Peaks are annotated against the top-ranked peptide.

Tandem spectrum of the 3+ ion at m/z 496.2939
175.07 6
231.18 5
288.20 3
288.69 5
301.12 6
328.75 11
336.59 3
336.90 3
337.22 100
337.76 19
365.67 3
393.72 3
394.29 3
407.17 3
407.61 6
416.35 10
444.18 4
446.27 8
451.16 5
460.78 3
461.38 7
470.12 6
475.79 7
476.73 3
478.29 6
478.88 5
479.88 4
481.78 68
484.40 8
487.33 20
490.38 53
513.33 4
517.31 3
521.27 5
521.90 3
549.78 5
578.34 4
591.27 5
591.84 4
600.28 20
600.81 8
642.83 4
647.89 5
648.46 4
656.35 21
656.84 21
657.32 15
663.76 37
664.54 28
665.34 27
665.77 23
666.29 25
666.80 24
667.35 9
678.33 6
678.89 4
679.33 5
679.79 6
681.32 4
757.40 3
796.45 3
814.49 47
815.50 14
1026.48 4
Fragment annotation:
| m/z | ion |
|---|---|
| 175.07 | y1 |
| 288.20 | y2 |
| 446.27 | y4 |
| 328.75 | y6++ |
| 757.40 | y7 |
| 814.49 | y8 |
| 1026.48 | y10 |
| 461.38 | b1 |
| 337.22 | b3++ |
| 416.35 | b5++ |
| 521.27 | b7++ |
| 549.78 | b8++ |
| 600.28 | b9++ |
| 656.84 | b10++ |
| 656.35 | y6 or b3-NH3 |
| 490.38 | p-H2O+++ |
| 815.50 | y8 isotope |
Peptide call: [+304.2071]-RPDGTPLGTLR (confidence 99%)
Formula: C58[13C]7H112N18[15N]2O19
Calculated monoisotopic mass: 1485.8588 Da
Protein: Exoenzymes regulatory protein AepA in lipid-linked oligosaccharide synthesis cluster (KY5_0439c, A0A291Q1R6)
Neutral mass: 1485.860 Da
Residues whose order the peaks leave open: P2-D3, P6-L7

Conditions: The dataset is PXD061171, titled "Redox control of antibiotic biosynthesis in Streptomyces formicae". Material from Streptomyces formicae was analysed. Conditions of this sample: material: whole-cell biomass; medium: SFM agar; time: 5 days growth. Peptides were generated by digestion with trypsin. Spectra were recorded on Orbitrap Eclipse using CID fragmentation. Fragment tolerance: 0.5 m/z.